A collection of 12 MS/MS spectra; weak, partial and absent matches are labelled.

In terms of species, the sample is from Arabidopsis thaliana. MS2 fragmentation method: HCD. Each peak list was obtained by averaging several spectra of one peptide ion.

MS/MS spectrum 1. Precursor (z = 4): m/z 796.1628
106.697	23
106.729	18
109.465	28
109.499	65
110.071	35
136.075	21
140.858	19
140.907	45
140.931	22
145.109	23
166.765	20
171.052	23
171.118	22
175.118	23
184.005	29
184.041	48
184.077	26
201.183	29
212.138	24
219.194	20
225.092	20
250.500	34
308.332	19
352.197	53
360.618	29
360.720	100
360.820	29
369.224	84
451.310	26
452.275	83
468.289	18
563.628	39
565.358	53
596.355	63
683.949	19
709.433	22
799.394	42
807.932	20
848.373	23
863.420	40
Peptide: (itraq8)-FIPSNTFAHYDQVLDTTAM(ox)LGAVPPR
Probability: 90%
Runners-up: none found
Modifications: an iTRAQ 8-plex tag on the N-terminus and oxidation on M19
From protein: 5-methyltetrahydropteroyltriglutamate--homocysteine methyltransferase 1 (MS1, O50008)
Location: 56-81
Ion assignments:
  175.118 y(1)
  369.224 y(3)
  468.289 y(4)
  596.355 y(6)
  709.433 y(7)
  452.275 b(1)
  565.358 b(2)
  799.394 b(11)++
  863.420 b(12)++
  352.197 y(3)-NH3
  110.071 imm H
  136.075 imm Y

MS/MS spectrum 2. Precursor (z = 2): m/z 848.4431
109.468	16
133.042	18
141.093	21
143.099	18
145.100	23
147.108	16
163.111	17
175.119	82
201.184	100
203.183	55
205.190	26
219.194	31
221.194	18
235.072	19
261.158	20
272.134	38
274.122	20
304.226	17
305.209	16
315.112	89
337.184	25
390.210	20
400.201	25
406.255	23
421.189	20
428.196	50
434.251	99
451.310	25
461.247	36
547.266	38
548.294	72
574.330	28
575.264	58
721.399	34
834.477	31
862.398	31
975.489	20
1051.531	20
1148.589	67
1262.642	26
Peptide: (itraq8)-ENPGC(cam)LFIATNR
Probability: 99%
Runners-up: none found
Modifications: an iTRAQ 8-plex tag on the N-terminus and carbamidomethylation on C5
Ion assignments:
  175.119 y(1)
  390.210 y(3)
  461.247 y(4)
  574.330 y(5)
  721.399 y(6)
  834.477 y(7)
  1051.531 y(9)
  1148.589 y(10)
  1262.642 y(11)
  434.251 b(1)
  548.294 b(2)
  862.398 b(5)
  975.489 b(6)
  272.134 y(2)-NH3
  406.255 a(1)
  261.158 int(LF)
  274.122 int(C(cam)L)
  315.112 int(PGC(cam))
  421.189 int(C(cam)LF)
  428.196 int(PGC(cam)L)
  575.264 int(PGC(cam)LF)
  133.042 imm C(cam)
  305.209 whole tag

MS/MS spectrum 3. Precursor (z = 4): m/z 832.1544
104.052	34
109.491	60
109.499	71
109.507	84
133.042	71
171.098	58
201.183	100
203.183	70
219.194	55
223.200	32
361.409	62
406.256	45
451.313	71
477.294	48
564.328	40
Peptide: (itraq8)-TASC(cam)GGTAC(cam)VNSFGDEQLAVDMLADK(itraq8)
Probability: 60%
Runners-up: something else (40%)
Ion assignments:
  451.313 y(1)
  406.256 b(1)
  477.294 b(2)
  564.328 b(3)
  104.052 imm M
  133.042 imm C(cam)

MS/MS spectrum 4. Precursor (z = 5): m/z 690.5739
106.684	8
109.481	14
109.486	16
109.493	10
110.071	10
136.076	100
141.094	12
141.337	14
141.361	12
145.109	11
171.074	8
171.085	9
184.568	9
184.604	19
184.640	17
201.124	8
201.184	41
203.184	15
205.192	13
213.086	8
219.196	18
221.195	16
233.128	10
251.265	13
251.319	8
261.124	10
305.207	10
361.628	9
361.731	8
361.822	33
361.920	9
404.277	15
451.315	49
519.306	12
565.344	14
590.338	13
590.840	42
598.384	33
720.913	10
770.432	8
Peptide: (itraq8)-VDGDGK(itraq8)PYVTDNSNYIIDLYFK(itraq8)
Probability: 90%
Runners-up: none found
Modifications: an iTRAQ 8-plex tag on the N-terminus, an iTRAQ 8-plex tag on K6 and an iTRAQ 8-plex tag on K22
From protein: Probable ribose-5-phosphate isomerase 3, chloroplastic (RPI3, Q9S726)
Location: 210-231
Ion assignments:
  451.315 y(1)
  598.384 y(2)
  404.277 b(1)
  519.306 b(2)
  590.840 b(6)++
  770.432 b(9)++
  136.076 imm Y
  305.207 whole tag

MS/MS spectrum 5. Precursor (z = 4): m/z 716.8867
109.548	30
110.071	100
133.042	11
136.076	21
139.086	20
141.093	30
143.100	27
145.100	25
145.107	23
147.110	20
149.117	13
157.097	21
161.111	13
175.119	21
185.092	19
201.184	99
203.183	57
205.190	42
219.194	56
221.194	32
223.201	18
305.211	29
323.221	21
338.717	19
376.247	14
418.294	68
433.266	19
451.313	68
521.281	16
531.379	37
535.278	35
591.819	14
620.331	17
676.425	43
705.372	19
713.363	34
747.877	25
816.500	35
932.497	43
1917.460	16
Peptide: (itraq8)-AEEAINHLGADSFLVTTDPQK(itraq8)
Probability: 90%
Runners-up: none found
Modifications: an iTRAQ 8-plex tag on the N-terminus and an iTRAQ 8-plex tag on K21
From protein: Probable cinnamyl alcohol dehydrogenase 9 (CAD9, P42734)
Location: 220-240
Ion assignments:
  451.313 y(1)
  676.425 y(3)
  338.717 y(3)++
  376.247 b(1)
  705.372 b(4)
  932.497 b(6)
  535.278 b(7)++
  591.819 b(8)++
  620.331 b(9)++
  713.363 b(11)++
  747.877 b(12)-H2O++
  110.071 imm H
  305.211 whole tag

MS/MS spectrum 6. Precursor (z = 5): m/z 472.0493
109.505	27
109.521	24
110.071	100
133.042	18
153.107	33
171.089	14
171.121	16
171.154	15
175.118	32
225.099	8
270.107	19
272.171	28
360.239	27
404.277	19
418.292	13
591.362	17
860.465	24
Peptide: (itraq8)-VC(cam)PSHVLDFHPGDAFVVR
Probability: 60%
Runners-up: something else (40%)
Ion assignments:
  175.118 y(1)
  591.362 y(5)
  860.465 y(8)
  404.277 b(1)
  225.099 int(SH)
  270.107 int(PGD)
  110.071 imm H
  133.042 imm C(cam)

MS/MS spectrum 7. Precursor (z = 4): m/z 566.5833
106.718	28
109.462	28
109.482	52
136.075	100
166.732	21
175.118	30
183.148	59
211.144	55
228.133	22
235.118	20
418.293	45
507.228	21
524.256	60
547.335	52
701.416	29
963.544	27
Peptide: (itraq8)-LEPGYPLIIGGIVIPHDR
Probability: 90%
Runners-up: none found
Modifications: an iTRAQ 8-plex tag on the N-terminus
From protein: 2-C-methyl-D-erythritol 2,4-cyclodiphosphate synthase, chloroplastic (ISPF, Q9CAK8)
Location: 86-103
Ion assignments:
  175.118 y(1)
  524.256 y(4)
  963.544 y(9)
  418.293 b(1)
  547.335 b(2)
  701.416 b(4)
  507.228 y(4)-NH3
  183.148 int(PL-CO)
  211.144 int(PL)
  228.133 int(IGG)
  235.118 int(PH)
  136.075 imm Y

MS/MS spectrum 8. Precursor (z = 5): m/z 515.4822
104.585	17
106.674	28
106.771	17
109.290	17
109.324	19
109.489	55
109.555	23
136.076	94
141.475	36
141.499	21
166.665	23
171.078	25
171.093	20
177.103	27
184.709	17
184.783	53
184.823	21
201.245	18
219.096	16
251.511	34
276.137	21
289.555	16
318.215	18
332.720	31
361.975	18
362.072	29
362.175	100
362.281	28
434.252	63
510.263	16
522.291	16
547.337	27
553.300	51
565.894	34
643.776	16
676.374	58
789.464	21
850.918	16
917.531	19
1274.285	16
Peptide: (itraq8)-ELELAGFQYLGGPDDGK(itraq8)R
Probability: 90%
Runners-up: none found
Modifications: an iTRAQ 8-plex tag on the N-terminus and an iTRAQ 8-plex tag on K17
Ion assignments:
  332.720 y(3)++
  553.300 y(8)++
  434.252 b(1)
  547.337 b(2)
  676.374 b(3)
  789.464 b(4)
  917.531 b(6)
  276.137 int(AGF)
  136.076 imm Y

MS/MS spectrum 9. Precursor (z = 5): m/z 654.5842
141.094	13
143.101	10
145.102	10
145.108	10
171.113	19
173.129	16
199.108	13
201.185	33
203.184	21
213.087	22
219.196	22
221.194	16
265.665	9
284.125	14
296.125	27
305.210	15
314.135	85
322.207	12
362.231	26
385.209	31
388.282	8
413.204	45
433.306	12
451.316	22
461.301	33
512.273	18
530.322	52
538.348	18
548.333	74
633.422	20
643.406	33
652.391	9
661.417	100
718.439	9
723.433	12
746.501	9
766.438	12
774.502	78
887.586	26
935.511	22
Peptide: (itraq8)-GVSLLLPTDVVVADK(itraq8)FAPDANSK(itraq8)
Probability: 99%
Runners-up: none found
Modifications: an iTRAQ 8-plex tag on the N-terminus, an iTRAQ 8-plex tag on K15 and an iTRAQ 8-plex tag on K23
From protein: Phosphoglycerate kinase 1, chloroplastic (PGK1, Q9LD57)
Location: 337-359
Ion assignments:
  451.316 y(1)
  538.348 y(2)
  652.391 y(3)
  723.433 y(4)
  935.511 y(6)
  362.231 b(1)
  461.301 b(2)
  548.333 b(3)
  661.417 b(4)
  774.502 b(5)
  887.586 b(6)
  530.322 b(3)-H2O
  643.406 b(4)-H2O
  433.306 a(2)
  633.422 a(4)
  746.501 a(5)
  171.113 int(VA)
  199.108 int(PT)
  213.087 int(PD)
  284.125 int(APD)
  296.125 int(PTD-H2O)
  314.135 int(PTD)
  385.209 int(VVAD)
  413.204 int(PTDV)
  512.273 int(PTDVV)
  718.439 int(VADK(itraq8))
  766.438 int(ADK(itraq8)F)
  305.210 whole tag

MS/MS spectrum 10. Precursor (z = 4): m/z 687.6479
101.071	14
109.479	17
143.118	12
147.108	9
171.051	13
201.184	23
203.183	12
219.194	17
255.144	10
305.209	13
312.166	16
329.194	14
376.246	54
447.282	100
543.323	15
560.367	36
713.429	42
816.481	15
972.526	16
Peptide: (itraq8)-AALQAGIDK(itraq8)LADC(cam)VGLTLGPR
Probability: 90%
Runners-up: none found
Modifications: an iTRAQ 8-plex tag on the N-terminus, an iTRAQ 8-plex tag on K9 and carbamidomethylation on C13
From protein: Chaperonin 60 subunit alpha 1, chloroplastic (CPN60A1, P21238)
Location: 59-79
Ion assignments:
  329.194 y(3)
  543.323 y(5)
  713.429 y(7)
  972.526 y(9)
  376.246 b(1)
  447.282 b(2)
  560.367 b(3)
  816.481 b(6)
  255.144 y(2)-NH3
  312.166 y(3)-NH3
  101.071 imm Q
  305.209 whole tag

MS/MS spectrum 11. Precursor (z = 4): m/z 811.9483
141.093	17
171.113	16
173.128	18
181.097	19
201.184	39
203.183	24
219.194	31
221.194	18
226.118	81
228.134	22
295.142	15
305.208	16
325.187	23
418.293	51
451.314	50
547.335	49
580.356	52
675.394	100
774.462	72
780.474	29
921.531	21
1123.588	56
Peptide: (itraq8)-LEQVFSDPQVLNFFANPTITVEK(itraq8)
Probability: 90%
Runners-up: none found
Modifications: an iTRAQ 8-plex tag on the N-terminus and an iTRAQ 8-plex tag on K23
From protein: ATP synthase subunit delta, chloroplastic (ATPD, Q9SSS9)
Location: 79-101
Ion assignments:
  451.314 y(1)
  580.356 y(2)
  780.474 y(4)
  418.293 b(1)
  547.335 b(2)
  675.394 b(3)
  774.462 b(4)
  921.531 b(5)
  1123.588 b(7)
  226.118 int(PQ)
  228.134 int(QV)
  295.142 int(FF)
  325.187 int(PQV)
  305.208 whole tag

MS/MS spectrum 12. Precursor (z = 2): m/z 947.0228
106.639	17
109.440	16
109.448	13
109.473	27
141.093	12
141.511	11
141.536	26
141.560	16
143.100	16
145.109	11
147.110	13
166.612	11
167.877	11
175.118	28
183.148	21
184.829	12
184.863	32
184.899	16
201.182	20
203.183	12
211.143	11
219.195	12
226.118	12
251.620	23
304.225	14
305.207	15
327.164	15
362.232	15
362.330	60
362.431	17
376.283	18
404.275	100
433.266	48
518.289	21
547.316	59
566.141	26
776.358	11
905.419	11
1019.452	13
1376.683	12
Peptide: (itraq8)-VIPIFNENDAISTR
Probability: 90%
Runners-up: none found
Modifications: an iTRAQ 8-plex tag on the N-terminus
From protein: Delta-1-pyrroline-5-carboxylate synthase A (P5CSA, P54887)
Location: 149-162
Ion assignments:
  175.118 y(1)
  547.316 y(5)
  905.419 y(8)
  1019.452 y(9)
  1376.683 y(12)
  404.275 b(1)
  376.283 a(1)
  305.207 whole tag